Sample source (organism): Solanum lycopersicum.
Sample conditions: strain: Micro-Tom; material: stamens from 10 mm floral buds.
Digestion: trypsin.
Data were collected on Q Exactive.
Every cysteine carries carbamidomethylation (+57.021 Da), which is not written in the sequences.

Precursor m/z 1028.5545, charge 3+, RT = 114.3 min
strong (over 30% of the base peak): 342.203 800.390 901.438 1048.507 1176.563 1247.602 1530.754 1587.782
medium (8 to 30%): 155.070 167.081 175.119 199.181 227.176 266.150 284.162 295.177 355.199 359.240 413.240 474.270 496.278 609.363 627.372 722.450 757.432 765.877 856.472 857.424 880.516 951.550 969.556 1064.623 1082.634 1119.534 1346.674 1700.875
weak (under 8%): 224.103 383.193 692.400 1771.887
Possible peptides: {"IIDLATLTGAIMVALGPSVAGAFTPNDDLAR": 0.98}
Mods: none
Intensity explained: 86%
Backbone bonds with an ion: 18 of 30
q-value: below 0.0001
Explained peaks:
175.119  y1
359.240  y3
474.270  y4
800.390  y7
901.438  y8
1048.507  y9
1119.534  y10
1176.563  y11
1247.602  y12
1346.674  y13
1530.754  y15
765.877  y15(2+)
1587.782  y16
1700.875  y17
1771.887  y18
227.176  b2
342.203  b3
627.372  b6
969.556  b10
609.363  b6-H2O
722.450  b7-H2O
880.516  b9-H2O
951.550  b10-H2O
199.181  a2
266.150  internal PSV-H2O
284.162  internal PSV
355.199  internal LGPS
413.240  internal IDLA